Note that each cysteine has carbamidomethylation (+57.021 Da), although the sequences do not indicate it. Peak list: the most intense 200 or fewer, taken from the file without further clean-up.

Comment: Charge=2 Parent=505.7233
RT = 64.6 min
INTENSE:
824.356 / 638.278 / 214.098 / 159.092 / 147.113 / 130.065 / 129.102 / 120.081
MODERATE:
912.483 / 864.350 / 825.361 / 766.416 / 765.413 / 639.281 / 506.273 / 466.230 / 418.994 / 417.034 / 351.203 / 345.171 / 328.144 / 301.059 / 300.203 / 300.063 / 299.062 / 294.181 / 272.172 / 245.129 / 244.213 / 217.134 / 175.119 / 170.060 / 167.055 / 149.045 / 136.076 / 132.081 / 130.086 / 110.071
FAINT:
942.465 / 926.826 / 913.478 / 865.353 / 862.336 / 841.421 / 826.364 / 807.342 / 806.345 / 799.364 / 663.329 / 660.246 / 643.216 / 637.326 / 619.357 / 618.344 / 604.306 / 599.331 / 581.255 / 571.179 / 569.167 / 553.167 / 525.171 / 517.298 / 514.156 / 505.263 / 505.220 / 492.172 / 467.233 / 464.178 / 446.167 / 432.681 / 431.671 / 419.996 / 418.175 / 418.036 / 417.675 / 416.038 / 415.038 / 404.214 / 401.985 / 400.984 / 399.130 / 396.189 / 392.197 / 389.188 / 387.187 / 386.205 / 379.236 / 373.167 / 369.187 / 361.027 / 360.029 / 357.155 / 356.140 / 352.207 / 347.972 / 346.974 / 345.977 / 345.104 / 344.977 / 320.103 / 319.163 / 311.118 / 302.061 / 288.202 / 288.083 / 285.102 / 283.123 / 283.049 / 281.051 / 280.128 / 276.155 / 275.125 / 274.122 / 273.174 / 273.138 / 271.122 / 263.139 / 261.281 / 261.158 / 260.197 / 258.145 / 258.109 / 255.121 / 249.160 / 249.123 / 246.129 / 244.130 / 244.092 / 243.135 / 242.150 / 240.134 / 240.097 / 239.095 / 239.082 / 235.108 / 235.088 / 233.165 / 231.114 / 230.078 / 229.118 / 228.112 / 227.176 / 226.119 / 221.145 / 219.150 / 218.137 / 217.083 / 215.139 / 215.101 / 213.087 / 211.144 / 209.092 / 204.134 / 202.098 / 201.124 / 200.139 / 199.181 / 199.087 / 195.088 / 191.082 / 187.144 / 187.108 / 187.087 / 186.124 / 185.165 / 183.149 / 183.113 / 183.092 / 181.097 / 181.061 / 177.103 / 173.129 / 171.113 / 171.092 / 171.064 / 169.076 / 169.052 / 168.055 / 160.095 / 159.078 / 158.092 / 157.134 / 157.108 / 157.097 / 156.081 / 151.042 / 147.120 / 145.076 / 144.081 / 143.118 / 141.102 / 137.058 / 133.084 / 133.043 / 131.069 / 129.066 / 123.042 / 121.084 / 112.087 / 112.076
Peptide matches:
1) WWGDDGFK | very high, 99%
Molecular formula: C49H59N11O13
Mass error: +2.6 ppm
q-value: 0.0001
Residues whose order the peaks leave open: none
Labelled peaks: 159.092 [W immonium], 638.278 [y6], 120.081 [F immonium], 147.113 [y1], 824.356 [y7], 129.102 [y1-H2O], 351.203 [y3], 130.086 [y1-NH3], 466.230 [y4], 639.281 [y6 isotope], 294.181 [y2], 345.171 [a2], 825.361 [y7 isotope], 160.095 [W immonium isotope], 581.255 [y5], 467.233 [y4 isotope], 288.083 [internal GDD], 121.084 [F immonium isotope], 345.104 [internal GDDG], 352.207 [y3 isotope], 373.167 [b2], 826.364 [y7 2nd isotope], 806.345 [y7-H2O], 660.246 [b5], 807.342 [y7-H2O isotope]

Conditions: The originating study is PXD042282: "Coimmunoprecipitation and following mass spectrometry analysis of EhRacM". Sample species: Entamoeba histolytica HM-1:IMSS. The sample: strain: HM-1:IMSS; material: trophozoites; genotype: HA-EhRacM overexpression; treatment: DSP crosslinking; medium: BIS medium; extract: anti-HA co-immunoprecipitation eluate. Peptides were produced with trypsin as the protease. Acquisition was done on Orbitrap Fusion Lumos.